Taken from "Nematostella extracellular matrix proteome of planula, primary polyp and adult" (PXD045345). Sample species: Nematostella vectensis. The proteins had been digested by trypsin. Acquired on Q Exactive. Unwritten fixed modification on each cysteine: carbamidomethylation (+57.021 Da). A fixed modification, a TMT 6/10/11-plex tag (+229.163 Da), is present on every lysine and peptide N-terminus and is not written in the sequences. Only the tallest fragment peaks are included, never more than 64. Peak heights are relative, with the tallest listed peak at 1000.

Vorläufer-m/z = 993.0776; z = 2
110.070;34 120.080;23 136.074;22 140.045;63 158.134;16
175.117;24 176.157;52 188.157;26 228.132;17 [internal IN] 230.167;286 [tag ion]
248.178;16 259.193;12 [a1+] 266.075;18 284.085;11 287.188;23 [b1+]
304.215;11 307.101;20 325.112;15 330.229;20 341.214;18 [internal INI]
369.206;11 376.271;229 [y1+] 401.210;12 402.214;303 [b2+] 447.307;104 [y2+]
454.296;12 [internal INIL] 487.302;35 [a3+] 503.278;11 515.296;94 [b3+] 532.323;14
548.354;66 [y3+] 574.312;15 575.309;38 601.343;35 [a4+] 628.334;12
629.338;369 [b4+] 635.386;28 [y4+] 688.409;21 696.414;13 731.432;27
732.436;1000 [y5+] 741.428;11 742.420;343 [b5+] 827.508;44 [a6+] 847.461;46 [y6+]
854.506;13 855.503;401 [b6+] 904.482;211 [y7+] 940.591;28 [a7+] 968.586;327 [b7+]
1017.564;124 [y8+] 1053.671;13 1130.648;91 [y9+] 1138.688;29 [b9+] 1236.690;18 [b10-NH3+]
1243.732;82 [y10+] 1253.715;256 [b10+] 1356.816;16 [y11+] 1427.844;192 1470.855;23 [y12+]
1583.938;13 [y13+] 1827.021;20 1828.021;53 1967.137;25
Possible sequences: {"GDINILLIGDPSTAK": 0.99}
Mods: only the fixed ones
Formula: C83[13C]8H155N19[15N]2O27
Calculated mass: 1984.1610 Da
Error: -10.3 ppm
Share of listed intensity explained: 84%
Cleavages seen: 14 of 14
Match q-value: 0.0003
Order taken from the database: none